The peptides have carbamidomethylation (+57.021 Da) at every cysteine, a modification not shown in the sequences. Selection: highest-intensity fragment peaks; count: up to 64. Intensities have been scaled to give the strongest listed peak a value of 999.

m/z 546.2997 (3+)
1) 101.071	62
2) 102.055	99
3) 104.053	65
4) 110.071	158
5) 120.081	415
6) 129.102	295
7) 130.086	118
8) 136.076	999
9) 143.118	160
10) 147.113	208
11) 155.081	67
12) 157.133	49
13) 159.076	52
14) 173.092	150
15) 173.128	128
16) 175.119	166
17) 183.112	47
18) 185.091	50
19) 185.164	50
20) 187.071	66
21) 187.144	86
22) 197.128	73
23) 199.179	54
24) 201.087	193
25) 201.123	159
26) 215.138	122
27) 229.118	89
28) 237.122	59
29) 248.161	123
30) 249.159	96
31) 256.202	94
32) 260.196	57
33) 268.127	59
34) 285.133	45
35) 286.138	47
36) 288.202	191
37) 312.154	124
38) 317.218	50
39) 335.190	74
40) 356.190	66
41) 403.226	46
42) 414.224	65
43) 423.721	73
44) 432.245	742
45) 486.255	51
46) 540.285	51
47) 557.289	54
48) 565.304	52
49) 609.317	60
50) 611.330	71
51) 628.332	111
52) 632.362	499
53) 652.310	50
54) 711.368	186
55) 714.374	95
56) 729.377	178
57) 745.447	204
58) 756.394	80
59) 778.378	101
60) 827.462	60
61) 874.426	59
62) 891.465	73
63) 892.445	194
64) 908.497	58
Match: KLEDAATYLSLPSTK
ID confidence: 99%
Modified residues: none
Calculated mass: 1635.8720 Da
Mass error: +3.2 ppm
Backbone bonds with an ion: 10 of 14
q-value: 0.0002
Precursor neutral mass: 1635.877 Da
Fragment assignments: 147.11 -> y1 +K, 248.16 -> y2 +T, 335.19 -> y3 +S, 432.25 -> y4 +P, 632.36 -> y6 +SL, 745.45 -> y7 +L, 908.50 -> y8 +Y, 486.26 -> b4, 557.29 -> b5 +A, 628.33 -> b6 +A, 729.38 -> b7 +T, 892.45 -> b8 +Y, 129.10 -> y1-H2O, 130.09 -> y1-NH3, 711.37 -> b7-H2O, 356.19 -> b7-H2O²⁺, 874.43 -> b8-H2O, 155.08 -> int(AT-H2O), 159.08 -> int(DA-CO), 173.09 -> int(AT), 173.13 -> int(LS-CO), 183.11 -> int(LS-H2O), 185.09 -> int(PS), 187.07 -> int(DA), 201.12 -> int(LS), 268.13 -> int(PST-H2O), 286.14 -> int(PST), 102.06 -> Imm-E, 136.08 -> Imm-Y

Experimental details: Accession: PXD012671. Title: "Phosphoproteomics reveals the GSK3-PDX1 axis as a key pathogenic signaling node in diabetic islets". Species in the dataset: Homo sapiens and Mus musculus. Experimental condition: material: pancreatic islets. Proteolysis was carried out with trypsin. Run on Q Exactive, fragmented with HCD.